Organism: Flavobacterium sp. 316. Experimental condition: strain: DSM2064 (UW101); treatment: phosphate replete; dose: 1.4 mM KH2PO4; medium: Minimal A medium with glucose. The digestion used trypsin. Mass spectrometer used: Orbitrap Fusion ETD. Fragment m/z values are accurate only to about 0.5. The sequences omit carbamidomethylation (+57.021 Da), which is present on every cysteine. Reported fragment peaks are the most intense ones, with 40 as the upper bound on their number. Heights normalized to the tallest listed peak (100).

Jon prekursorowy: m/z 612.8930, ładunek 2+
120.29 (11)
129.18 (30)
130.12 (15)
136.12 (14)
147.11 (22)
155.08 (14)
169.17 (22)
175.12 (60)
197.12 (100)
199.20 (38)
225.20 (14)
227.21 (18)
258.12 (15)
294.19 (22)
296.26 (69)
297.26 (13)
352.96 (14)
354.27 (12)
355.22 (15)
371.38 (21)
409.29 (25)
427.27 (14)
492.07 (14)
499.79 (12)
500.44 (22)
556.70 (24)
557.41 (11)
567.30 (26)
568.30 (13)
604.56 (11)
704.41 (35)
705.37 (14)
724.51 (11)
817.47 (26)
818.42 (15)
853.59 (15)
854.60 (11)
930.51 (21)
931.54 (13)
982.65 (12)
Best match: LLQELAILRR
How sure: 99%
Runners-up: none in contention
Formula: C55H101N17O14
Calculated monoisotopic mass: 1223.7714 Da
Error: +0.0 ppm
Explained intensity: 26%
Bonds covered: 6 of 9
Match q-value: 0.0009
Precursor neutral mass: 1223.771 Da
Explained peaks:
175.12	y_1
199.20	a_2
227.21	b_2
355.22	b_3
371.38	y_6^2
499.79	y_8^2
556.70	y_9^2
557.41	y_4
724.51	y_6-NH3
853.59	y_7-NH3